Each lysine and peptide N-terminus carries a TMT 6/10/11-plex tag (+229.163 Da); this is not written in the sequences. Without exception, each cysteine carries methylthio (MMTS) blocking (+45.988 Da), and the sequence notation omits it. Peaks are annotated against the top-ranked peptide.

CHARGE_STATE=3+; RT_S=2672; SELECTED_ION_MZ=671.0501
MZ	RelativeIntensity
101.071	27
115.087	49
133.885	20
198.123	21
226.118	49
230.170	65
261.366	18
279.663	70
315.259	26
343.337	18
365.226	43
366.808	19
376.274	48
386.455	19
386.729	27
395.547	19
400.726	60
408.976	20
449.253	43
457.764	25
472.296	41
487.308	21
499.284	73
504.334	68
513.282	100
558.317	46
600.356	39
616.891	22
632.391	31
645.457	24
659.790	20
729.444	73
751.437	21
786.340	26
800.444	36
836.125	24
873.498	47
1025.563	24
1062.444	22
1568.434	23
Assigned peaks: y1 376.274, y2 504.334, y3 632.391, y4 729.444, y4^2 365.226, y6 873.498, b3 558.317, b3^2 279.663, b5 800.444, b5^2 400.726, b6^2 449.253, b7 1025.563, b7^2 513.282, y2-17 487.308, PQ-28 internal 198.123, PQ internal 226.118, Imm-Q 101.071, tag ion 230.170
Proposed peptide: RGDLEPQLGSPQQK (prob. 99%)
Chemical formula: C81[13C]8H149N23[15N]2O27 | Monoisotopic mass: 2010.1264 Da | Bonds covered: 9 of 13 | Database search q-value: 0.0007 | Source protein: von Willebrand factor A domain-containing protein 8 (VWA8, G1T8E0) | Location: 1603-1616 | Precursor neutral mass: 2010.128 Da

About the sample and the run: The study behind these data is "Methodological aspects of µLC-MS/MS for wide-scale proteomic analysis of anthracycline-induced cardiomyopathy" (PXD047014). In terms of species, the sample is from Oryctolagus cuniculus. Experimental condition: strain: New Zealand White; material: left ventricular myocardium; tmt channels: daunorubicin-treated and saline control, 3 animals each. Proteolysis: trypsin. Instrument = Q Exactive; fragmentation = HCD.